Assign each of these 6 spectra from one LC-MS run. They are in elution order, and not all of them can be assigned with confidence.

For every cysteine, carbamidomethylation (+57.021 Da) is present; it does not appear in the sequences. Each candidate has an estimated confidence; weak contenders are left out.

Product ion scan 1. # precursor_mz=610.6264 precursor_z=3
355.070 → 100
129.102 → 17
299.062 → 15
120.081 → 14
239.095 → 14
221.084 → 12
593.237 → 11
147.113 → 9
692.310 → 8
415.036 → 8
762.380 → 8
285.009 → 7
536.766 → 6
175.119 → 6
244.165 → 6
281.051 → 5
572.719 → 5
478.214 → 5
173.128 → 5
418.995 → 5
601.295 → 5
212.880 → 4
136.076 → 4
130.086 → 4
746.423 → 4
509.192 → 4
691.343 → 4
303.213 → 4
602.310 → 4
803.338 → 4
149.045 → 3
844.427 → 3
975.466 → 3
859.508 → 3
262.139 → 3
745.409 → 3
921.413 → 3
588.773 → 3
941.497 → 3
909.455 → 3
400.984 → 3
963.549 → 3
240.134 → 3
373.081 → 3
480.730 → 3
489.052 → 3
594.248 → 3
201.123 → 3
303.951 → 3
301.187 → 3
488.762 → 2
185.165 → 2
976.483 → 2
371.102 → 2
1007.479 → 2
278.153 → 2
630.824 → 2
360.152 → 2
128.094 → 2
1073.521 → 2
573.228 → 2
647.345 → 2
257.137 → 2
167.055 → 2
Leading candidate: KTCTTVAFTQVN[+0.9840]SEDK
Est. probability: 0.99
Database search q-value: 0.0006
Annotated peaks: [(120.081, "Imm-F"), (129.102, "y1-H2O"), (130.086, "y1-NH3"), (147.113, "y1"), (262.139, "y2"), (478.214, "y4"), (593.237, "y5"), (691.343, "b6"), (692.310, "y6"), (762.380, "b7"), (803.338, "y7-NH3"), (909.455, "b8"), (921.413, "y8")]

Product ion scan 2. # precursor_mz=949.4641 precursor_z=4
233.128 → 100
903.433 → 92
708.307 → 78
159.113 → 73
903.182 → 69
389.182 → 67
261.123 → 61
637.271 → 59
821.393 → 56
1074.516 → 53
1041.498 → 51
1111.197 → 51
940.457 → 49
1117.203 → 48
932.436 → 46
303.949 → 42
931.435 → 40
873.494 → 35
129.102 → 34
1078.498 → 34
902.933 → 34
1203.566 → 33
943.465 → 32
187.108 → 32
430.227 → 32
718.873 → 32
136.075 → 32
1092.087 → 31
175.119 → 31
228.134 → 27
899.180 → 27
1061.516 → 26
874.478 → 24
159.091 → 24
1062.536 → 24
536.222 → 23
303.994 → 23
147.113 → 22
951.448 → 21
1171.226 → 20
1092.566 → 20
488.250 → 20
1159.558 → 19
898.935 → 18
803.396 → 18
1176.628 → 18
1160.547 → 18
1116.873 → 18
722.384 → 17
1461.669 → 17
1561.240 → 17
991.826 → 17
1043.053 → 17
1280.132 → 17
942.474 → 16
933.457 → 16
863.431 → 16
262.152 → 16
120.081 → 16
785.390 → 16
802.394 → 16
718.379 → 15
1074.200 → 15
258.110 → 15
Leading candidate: LNVFAKPEATEVSPN[+0.9840]KGTLSVMEDSAQEIATCNSR
Est. probability: 0.55
Also possible: LN[+0.9840]VFAKPEATEVSPNKGTLSVMEDSAQEIATCNSR 0.10; another sequence or form 0.35
These differ only in where the modification sits.
Annotated peaks (best match): [(120.081, "Imm-F"), (175.119, "y1"), (228.134, "b2"), (262.152, "y2"), (536.222, "y4"), (637.271, "y5"), (708.307, "y6"), (803.396, "y7-H2O"), (821.393, "y7"), (932.436, "y8-H2O"), (1041.498, "y29+++"), (1043.053, "b20++"), (1078.498, "y9"), (1092.566, "b21++"), (1280.132, "b24++")]

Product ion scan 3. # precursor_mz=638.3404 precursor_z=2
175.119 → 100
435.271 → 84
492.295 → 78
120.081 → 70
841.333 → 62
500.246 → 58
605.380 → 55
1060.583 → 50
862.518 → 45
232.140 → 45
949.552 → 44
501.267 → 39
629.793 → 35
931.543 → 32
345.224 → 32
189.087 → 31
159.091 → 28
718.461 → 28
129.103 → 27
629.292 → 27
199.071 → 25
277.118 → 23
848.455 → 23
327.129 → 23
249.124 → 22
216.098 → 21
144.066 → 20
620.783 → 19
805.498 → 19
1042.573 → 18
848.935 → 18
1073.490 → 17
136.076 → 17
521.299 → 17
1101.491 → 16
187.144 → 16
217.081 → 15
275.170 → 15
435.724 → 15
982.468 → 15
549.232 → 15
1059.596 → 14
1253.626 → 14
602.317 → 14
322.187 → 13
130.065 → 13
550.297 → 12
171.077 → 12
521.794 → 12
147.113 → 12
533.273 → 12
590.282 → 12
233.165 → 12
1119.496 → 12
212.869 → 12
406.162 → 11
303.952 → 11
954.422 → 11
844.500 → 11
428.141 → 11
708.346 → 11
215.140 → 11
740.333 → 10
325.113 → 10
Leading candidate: DTQS[-18.0106]GSLLFIGR
Est. probability: 0.55
Also possible: DT[-18.0106]QSGSLLFIGR 0.15; D[-18.0106]TQSGSLLFIGR 0.05; another sequence or form 0.25
These differ only in where the modification sits.
Annotated peaks (best match): [(120.081, "Imm-F"), (175.119, "y1"), (189.087, "a2"), (199.071, "b2-H2O"), (217.081, "b2"), (232.140, "y2"), (327.129, "b3-H2O"), (345.224, "y3"), (492.295, "y4"), (521.299, "y10-H2O++"), (521.794, "y10-NH3++"), (605.380, "y5"), (718.461, "y6"), (805.498, "y7"), (844.500, "y8-H2O"), (862.518, "y8"), (931.543, "y9"), (1042.573, "y10-NH3"), (1059.596, "y10")]

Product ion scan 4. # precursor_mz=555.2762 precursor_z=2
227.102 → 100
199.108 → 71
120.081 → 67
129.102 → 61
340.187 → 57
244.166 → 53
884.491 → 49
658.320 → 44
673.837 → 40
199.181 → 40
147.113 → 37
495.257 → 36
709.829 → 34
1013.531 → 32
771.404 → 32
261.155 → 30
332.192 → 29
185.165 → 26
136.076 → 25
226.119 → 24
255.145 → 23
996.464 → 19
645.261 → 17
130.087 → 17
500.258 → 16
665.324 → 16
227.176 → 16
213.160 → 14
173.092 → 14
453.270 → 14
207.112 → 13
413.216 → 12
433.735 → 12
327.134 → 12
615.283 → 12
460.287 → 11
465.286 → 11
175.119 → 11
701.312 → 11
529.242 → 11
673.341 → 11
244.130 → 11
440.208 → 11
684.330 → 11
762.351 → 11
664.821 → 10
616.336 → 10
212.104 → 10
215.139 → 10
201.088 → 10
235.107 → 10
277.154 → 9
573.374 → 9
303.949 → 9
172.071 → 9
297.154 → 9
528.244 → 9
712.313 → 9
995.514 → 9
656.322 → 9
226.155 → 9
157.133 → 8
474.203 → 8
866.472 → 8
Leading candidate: LSFFDHSTR
Est. probability: 0.55
Also possible: another sequence or form 0.45
Annotated peaks: [(120.081, "Imm-F"), (175.119, "y1"), (495.257, "b4"), (500.258, "y4"), (615.283, "y5"), (762.351, "y6"), (996.464, "y8")]

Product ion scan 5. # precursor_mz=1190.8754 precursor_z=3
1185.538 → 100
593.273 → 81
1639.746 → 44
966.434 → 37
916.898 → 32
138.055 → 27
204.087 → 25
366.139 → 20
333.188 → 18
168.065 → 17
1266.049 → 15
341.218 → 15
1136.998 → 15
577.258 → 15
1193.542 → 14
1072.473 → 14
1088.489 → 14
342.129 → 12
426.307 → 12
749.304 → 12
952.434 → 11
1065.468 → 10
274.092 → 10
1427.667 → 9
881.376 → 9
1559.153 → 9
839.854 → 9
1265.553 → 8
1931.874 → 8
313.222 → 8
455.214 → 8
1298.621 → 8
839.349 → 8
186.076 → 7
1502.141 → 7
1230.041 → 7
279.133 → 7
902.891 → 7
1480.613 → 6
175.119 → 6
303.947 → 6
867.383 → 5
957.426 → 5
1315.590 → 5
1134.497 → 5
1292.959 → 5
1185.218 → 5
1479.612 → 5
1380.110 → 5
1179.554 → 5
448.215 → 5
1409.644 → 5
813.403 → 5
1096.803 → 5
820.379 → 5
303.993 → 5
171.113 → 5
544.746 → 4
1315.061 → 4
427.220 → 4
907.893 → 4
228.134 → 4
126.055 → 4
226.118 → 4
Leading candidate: LGLGIDEDEVAAEEPNAAVPDEIPPLEGDEDASR with a potassium ion in place of a proton (+37.956 Da); the site is not settled
Est. probability: 0.90
Annotated peaks: [(171.113, "b2"), (175.119, "y1"), (228.134, "internal-GLG"), (313.222, "a4"), (333.188, "y3"), (341.218, "b4"), (342.129, "internal-PDE"), (448.215, "y4"), (455.214, "internal-PDEI"), (544.746, "y10++"), (577.258, "y5"), (593.273, "y11++"), (749.304, "y7"), (813.403, "b8"), (820.379, "y15++"), (1088.489, "y10"), (1185.538, "y11"), (1230.041, "y23++"), (1265.553, "y24++"), (1266.049, "y24++ M+1"), (1298.621, "y12"), (1409.644, "y13-H2O"), (1427.667, "y13"), (1559.153, "y29++"), (1639.746, "y15"), (1931.874, "b19")]

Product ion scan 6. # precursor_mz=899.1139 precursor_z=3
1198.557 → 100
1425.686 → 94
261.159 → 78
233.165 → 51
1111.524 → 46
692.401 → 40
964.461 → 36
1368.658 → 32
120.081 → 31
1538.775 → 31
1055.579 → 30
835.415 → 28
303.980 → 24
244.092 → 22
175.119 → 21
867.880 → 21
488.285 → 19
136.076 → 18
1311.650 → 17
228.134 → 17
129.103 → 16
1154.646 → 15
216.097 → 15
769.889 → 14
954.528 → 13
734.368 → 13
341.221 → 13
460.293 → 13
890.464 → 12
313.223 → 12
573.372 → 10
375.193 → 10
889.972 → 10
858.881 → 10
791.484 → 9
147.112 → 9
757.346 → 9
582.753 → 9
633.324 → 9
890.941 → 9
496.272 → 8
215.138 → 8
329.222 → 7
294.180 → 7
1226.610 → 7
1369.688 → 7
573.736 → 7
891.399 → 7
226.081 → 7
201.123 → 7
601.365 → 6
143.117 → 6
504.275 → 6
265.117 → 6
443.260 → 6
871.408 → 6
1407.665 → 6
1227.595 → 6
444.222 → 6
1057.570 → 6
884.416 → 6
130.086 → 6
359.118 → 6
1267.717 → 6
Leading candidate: NEDEDSPNKLYTLVTYVPVTTFK + a sodium ion in place of a proton (+21.982 Da) (site open)
Est. probability: 0.90
Annotated peaks: [(120.081, "Imm-F"), (129.103, "y1-H2O"), (130.086, "y1-NH3"), (136.076, "Imm-Y"), (147.112, "y1"), (216.097, "a2"), (226.081, "b2-H2O"), (244.092, "b2"), (294.180, "y2"), (359.118, "b3"), (496.272, "y4"), (573.736, "b10-H2O++"), (582.753, "b10++"), (692.401, "y6"), (871.408, "b15++"), (954.528, "y8"), (1055.579, "y9"), (1154.646, "y10"), (1226.610, "y21++"), (1267.717, "y11")]

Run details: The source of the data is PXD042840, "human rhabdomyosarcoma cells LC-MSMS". Species: Homo sapiens. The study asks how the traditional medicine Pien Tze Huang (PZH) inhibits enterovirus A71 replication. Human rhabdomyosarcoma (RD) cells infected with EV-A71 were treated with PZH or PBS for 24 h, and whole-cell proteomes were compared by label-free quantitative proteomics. The sample: run type: blank. The protease used was trypsin. The instrument was Q Exactive HF, and the fragmentation method was HCD.